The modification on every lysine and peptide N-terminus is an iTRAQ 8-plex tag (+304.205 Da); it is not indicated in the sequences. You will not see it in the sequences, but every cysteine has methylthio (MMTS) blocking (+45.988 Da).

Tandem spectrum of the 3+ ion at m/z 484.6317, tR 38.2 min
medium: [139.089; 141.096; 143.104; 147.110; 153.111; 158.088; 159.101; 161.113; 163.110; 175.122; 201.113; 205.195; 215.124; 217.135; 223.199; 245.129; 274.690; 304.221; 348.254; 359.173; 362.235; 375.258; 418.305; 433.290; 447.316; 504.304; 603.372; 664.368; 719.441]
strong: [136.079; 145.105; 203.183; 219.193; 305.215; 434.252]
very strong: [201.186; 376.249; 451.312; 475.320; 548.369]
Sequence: AVPFNAPK
Reliability: confident
Other candidates: none in contention
Elemental formula: C54[13C]14H110N16[15N]2O16; Calculated mass: 1450.8758 Da; Intensity explained: 53%; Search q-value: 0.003; Protein match: Coiled-coil domain-containing protein 124 (CCDC124, Q96CT7); Position in protein: 216-223; Neutral mass: 1450.873 Da
Explained peaks: 475.320 b2 | 376.249 b1 | 451.312 y1 | 548.369 y2 | 305.215 tag ion | 359.173 internal PFN | 217.135 internal PF-28 | 447.316 a2 | 274.690 y2(2+) | 245.129 internal PF | 719.441 b4 | 348.254 a1

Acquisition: The sample material stems from Homo sapiens. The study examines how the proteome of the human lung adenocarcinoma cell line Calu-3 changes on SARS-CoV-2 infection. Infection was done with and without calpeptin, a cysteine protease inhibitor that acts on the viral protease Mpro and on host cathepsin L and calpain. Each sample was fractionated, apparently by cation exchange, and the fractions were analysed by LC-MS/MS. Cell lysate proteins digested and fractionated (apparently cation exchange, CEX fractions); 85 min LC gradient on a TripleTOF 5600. Experimental condition: strain: Calu-3; material: cells. The proteins underwent trypsin digestion. The measurements were made on TripleTOF 5600.